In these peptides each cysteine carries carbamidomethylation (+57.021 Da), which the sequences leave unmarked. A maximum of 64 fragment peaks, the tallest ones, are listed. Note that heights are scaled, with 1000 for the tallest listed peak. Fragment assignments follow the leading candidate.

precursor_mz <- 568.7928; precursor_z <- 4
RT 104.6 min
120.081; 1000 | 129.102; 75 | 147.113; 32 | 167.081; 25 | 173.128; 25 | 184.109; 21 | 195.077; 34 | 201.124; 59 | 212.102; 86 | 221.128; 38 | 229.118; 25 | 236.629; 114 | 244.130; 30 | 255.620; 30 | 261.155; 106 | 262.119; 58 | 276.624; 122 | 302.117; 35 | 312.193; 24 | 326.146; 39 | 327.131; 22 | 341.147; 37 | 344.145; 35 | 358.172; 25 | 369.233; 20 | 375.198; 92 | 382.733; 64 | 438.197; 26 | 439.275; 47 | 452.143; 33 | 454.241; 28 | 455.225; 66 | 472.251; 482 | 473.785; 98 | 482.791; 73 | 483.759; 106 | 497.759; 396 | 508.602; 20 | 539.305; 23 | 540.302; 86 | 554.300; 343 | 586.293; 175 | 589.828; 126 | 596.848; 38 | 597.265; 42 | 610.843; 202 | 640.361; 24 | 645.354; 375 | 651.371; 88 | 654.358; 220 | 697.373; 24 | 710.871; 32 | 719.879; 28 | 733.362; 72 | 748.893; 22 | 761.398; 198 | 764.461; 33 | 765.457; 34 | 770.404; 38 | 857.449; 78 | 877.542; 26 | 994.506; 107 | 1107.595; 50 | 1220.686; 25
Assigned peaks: 147.113 -> y1, 261.155 -> y2, 375.198 -> y3, 472.251 -> y4, 236.629 -> y4 2+, 586.293 -> y5, 733.362 -> y6, 229.118 -> b2, 344.145 -> b3, 857.449 -> b7, 994.506 -> b8, 497.759 -> b8 2+, 1107.595 -> b9, 554.300 -> b9 2+, 1220.686 -> b10, 610.843 -> b10 2+, 654.358 -> b11 2+, 719.879 -> b12 2+, 770.404 -> b13 2+, 129.102 -> y1-H2O, 244.130 -> y2-NH3, 358.172 -> y3-NH3, 454.241 -> y4-H2O, 455.225 -> y4-NH3, 645.354 -> b11-H2O 2+, 710.871 -> b12-H2O 2+, 761.398 -> b13-H2O 2+, 201.124 -> a2, 184.109 -> int(NP-CO), 212.102 -> int(NP), 262.119 -> int(FN), 326.146 -> int(NPN), 651.371 -> int(PRFLH), 764.461 -> int(PRFLHL), 120.081 -> immonium F
Best candidate: LDDPRFLHLLSMTFNPNNK
Match confidence: secure, 99%
Modified residues: none
Molecular formula: C102H158N28O29S
Monoisotopic mass: 2271.1470 Da
Precursor error: -2.2 ppm
Intensity explained: 78%
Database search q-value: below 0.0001
Protein match: ubiquitinyl hydrolase 1 (LOC113492721, A0A7E5VD15)
Taxon: Trichoplusia ni
Neutral mass: 2271.142 Da

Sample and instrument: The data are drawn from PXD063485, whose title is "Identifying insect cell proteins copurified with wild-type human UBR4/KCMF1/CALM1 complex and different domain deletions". Source species: Trichoplusia ni. Conditions of this sample: strain: High Five cells; material: purified recombinant human UBR4/KCMF1/CALM1 complex with copurified insect proteins; extract: HisTrap affinity and size-exclusion purification. The proteins had been digested by trypsin. The spectra come from Orbitrap Exploris 480, and fragmentation was by HCD.